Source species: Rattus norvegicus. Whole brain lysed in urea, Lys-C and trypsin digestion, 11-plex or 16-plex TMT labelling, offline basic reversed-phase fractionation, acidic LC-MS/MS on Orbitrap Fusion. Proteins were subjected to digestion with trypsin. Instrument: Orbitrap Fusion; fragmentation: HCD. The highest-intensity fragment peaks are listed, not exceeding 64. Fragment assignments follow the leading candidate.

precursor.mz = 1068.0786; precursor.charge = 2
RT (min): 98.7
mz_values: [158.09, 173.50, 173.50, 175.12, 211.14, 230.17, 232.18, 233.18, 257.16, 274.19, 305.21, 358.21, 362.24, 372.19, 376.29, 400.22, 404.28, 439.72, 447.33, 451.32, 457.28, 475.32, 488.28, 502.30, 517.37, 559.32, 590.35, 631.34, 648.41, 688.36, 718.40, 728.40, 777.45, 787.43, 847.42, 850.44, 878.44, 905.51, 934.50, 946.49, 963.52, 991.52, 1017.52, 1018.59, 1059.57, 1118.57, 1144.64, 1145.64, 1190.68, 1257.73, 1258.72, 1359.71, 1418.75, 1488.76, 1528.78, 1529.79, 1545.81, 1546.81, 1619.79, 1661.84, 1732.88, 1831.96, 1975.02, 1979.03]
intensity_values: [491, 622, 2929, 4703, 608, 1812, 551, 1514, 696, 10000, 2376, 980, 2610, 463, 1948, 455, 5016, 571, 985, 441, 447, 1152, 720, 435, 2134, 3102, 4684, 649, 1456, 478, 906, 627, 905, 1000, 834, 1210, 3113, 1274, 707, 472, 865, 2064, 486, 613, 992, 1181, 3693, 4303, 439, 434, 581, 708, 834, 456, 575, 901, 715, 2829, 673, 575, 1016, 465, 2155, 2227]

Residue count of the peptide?
Length: 16 residues.

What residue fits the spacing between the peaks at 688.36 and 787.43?
Delta = 99.07; match: valine (V) (residue mass 99.07).

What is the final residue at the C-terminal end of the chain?
Residue: arginine (R).

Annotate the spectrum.
175.12 → y1
488.28 → y4
559.32 → y5
688.36 → y6
787.43 → y7
934.50 → y8
1144.64 → y10
1257.73 → y11
1545.81 → y13
362.24 → b1
475.32 → b2
590.35 → b3
718.40 → b4
878.44 → b5
991.52 → b6
158.09 → y1-NH3
400.22 → y3-NH3
1528.78 → y13-NH3
447.33 → a2
850.44 → a5
963.52 → a6
1059.57 → prec-NH3^2+
358.21 → int. PLF
457.28 → int. PLFV
305.21 → cleaved tag
1145.64 → y10 isotope
1529.79 → y13-NH3 isotope

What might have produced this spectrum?
[TMTpro]-GIDQC[Carbamidomethyl]IPLFVEAALER, firm, 99%
Likely co-fragmented peptide: [TMTpro]-VLMEQLTAVSEELDVR/2 at m/z 1068.58, with y2 274.19, y4 502.30, b2 517.37, y5 631.34, b3 648.41, b4 777.45, y7 847.42, b5 905.51, y8 946.49, y9 1017.52, b6 1018.59, y10 1118.57, b8 1190.68, y12 1359.71, y13 1488.76, y14 1619.79, y15 1732.88